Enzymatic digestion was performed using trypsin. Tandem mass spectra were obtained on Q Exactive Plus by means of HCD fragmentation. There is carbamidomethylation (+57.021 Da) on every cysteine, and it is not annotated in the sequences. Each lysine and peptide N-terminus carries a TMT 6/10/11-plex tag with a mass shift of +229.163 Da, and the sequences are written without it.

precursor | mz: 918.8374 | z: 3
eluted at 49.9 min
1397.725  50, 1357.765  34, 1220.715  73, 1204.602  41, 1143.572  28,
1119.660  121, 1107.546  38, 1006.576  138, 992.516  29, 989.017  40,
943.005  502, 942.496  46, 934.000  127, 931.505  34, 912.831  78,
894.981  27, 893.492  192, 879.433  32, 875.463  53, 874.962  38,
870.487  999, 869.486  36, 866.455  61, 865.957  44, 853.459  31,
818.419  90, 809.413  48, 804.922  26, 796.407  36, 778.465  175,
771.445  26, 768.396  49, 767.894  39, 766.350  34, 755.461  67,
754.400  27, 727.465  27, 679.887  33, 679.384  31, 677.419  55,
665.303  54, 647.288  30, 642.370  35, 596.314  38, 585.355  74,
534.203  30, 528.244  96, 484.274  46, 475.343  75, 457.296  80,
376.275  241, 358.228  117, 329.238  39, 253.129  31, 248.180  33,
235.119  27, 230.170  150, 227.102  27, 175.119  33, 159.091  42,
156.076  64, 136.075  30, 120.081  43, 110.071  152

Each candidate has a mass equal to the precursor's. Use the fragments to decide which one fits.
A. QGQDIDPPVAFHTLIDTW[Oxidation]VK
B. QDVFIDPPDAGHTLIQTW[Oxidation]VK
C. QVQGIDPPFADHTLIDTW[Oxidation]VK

Selected: C, QVQGIDPPFADHTLIDTW[Oxidation]VK.

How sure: fairly confident, 90%
Matched peaks:
376.275,y1
475.343,y2
677.419,y3
778.465,y4
893.492,y5
1006.576,y6
1119.660,y7
1220.715,y8
1357.765,y9
679.384,y9++
943.005,y14++
358.228,b1
457.296,b2
585.355,b3
642.370,b4
755.461,b5
870.487,b6
1397.725,b11
767.894,b12++
818.419,b13++
874.962,b14++
931.505,b15++
989.017,b16++
934.000,y14-H2O++
853.459,b6-NH3
809.413,b13-H2O++
865.957,b14-H2O++
866.455,b14-NH3++
727.465,a5
912.831,p-H2O+++
528.244,int(PPFAD)
665.303,int(PPFADH)
110.071,imm. H
120.081,imm. F
159.091,imm. W
230.170,whole tag
679.887,y9++ M+1
768.396,b12++ M+1
875.463,b14++ M+1